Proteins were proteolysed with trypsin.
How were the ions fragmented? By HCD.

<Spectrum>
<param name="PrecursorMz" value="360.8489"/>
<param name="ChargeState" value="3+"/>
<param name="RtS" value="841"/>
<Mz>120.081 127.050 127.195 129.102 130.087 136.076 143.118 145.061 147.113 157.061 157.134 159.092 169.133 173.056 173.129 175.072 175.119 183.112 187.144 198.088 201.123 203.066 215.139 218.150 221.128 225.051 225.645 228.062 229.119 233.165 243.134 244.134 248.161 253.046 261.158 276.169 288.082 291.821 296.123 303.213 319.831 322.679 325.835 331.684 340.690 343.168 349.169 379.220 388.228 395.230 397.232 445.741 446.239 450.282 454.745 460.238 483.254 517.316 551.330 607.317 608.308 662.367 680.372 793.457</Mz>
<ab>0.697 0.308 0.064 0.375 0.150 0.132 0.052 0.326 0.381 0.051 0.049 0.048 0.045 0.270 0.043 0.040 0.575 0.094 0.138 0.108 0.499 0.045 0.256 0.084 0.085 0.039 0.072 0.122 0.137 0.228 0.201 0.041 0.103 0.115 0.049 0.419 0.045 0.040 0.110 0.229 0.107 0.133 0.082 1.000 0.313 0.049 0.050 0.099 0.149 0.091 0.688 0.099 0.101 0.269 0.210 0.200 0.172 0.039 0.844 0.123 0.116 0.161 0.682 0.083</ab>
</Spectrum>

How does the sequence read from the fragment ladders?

Precursor m/z = 360.8489, charge = 3+, neutral mass = 1079.525 Da.

y ladder (C-terminus first), start = water + proton (19.018):
y1 175.119: +156.101 = R
y2 303.213: +128.094 = K
y3 450.282: +147.069 = F
y4 551.330: +101.048 = T
y5 680.372: +129.042 = E
y6 793.457: +113.085 = L/I
MH+ exceeds the last y ion by 287.08, corresponding to a gap of unknown composition

b ladder as read from the N-terminus, with a proton (1.007) as the base:
b2 173.056: +172.049 = a gap (could be D + G, in either order)
b3 288.082: +115.026 = D

Putting the steps together: <172.049>DLETFKR. This is not a full sequence. I and L are not distinguished.

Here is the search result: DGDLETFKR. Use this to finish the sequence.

172.049 = DG (calculated 172.048)
The peptide's calculated mass is 1079.525 Da.

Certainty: 0.99
Interpreted peaks:
175.119  y1
303.213  y2
450.282  y3
225.645  y3++
551.330  y4
276.169  y4++
680.372  y5
340.690  y5++
793.457  y6
397.232  y6++
454.745  y7++
483.254  y8++
173.056  b2
288.082  b3
662.367  y5-H2O
331.684  y5-H2O++
388.228  y6-H2O++
445.741  y7-H2O++
145.061  a2
201.123  int(DL-CO)
215.139  int(LE-CO)
229.119  int(DL)
243.134  int(LE)
120.081  Imm-F
446.239  y7-H2O++ 13C